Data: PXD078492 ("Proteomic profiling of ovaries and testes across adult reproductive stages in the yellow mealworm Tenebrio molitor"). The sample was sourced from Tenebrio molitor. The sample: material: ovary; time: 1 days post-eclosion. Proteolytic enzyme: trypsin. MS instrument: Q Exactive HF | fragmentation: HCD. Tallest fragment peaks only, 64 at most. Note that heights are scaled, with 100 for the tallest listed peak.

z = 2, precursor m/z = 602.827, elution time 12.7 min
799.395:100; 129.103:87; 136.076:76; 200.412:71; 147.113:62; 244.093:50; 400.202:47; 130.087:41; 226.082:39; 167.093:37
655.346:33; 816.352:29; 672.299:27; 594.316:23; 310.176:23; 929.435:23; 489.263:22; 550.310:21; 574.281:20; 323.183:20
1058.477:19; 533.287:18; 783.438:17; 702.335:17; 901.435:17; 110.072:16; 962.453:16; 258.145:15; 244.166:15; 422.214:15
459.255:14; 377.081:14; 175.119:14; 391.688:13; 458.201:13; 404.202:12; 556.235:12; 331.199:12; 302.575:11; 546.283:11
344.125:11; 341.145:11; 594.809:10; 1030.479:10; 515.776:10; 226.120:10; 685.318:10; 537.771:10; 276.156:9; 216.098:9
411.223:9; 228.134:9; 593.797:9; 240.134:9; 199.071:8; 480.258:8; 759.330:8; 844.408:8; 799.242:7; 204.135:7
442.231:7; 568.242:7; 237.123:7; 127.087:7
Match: LNH[Carbamidomethyl]KPFTYK - probable
Calculated mass: 1203.6400 Da
Bond coverage: 7 of 8
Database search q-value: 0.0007
Measured neutral mass: 1203.639 Da
Order not fixed by the main ion series: P5-F6
Peak labels:
- 110.072: imm(H)
- 129.103: y(1)-H2O+
- 130.087: y(1)-NH3+
- 136.076: imm(Y)
- 147.113: y(1)+
- 228.134: b(2)+
- 310.176: y(2)+
- 404.202: b(3)-H2O+
- 411.223: y(3)+
- 422.214: b(3)+
- 480.258: y(7)-H2O++
- 489.263: y(7)++
- 533.287: b(4)-NH3+
- 537.771: y(8)-NH3++
- 546.283: y(8)++
- 550.310: b(4)+
- 594.316: parent-NH3++
- 655.346: y(5)+
- 783.438: y(6)+